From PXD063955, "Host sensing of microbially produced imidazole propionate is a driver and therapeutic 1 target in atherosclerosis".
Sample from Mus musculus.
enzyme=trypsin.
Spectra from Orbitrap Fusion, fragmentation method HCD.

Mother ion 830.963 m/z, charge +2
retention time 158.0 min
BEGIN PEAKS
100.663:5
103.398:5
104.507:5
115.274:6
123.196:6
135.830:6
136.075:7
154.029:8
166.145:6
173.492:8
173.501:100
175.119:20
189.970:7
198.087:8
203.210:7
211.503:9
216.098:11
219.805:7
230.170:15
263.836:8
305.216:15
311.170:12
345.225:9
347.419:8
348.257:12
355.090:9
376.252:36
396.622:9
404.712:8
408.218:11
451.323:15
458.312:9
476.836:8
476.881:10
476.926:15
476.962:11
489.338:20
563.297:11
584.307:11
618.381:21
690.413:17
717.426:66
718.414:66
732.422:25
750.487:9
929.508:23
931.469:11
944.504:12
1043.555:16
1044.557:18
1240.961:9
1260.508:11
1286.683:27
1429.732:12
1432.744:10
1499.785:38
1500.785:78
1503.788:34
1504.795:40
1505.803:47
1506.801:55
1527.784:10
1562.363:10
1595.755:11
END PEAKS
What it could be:
- [TMTpro]-ALENPDTASLLGR (prob. 0.99)
Molecular formula: C65[13C]7H122N18[15N]2O24
Calculated monoisotopic mass: 1659.9116 Da
Share of listed intensity explained: 27%
Bonds covered: 8 of 12
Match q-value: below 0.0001
Organism: Mus musculus
Observed mass: 1659.911 Da
Order not shown by the fragments: P5-D6, T7-S9, L11-G12
Fragment annotation: y(1)+ +R at 175.119, y(3)+ +LG at 345.225, y(4)+ +L at 458.312, y(7)+ +TAS at 717.426, y(9)+ +PD at 929.508, y(10)+ +N at 1043.555, b(1)+ +[TMTpro]-A at 376.252, b(2)+ +L at 489.338, b(3)+ +E at 618.381, b(4)+ +N at 732.422, b(6)+ +PD at 944.504, y(8)-NH3++ at 408.218, a(1)+ at 348.257, tag ion at 305.216, y(10)+ isotope at 1044.557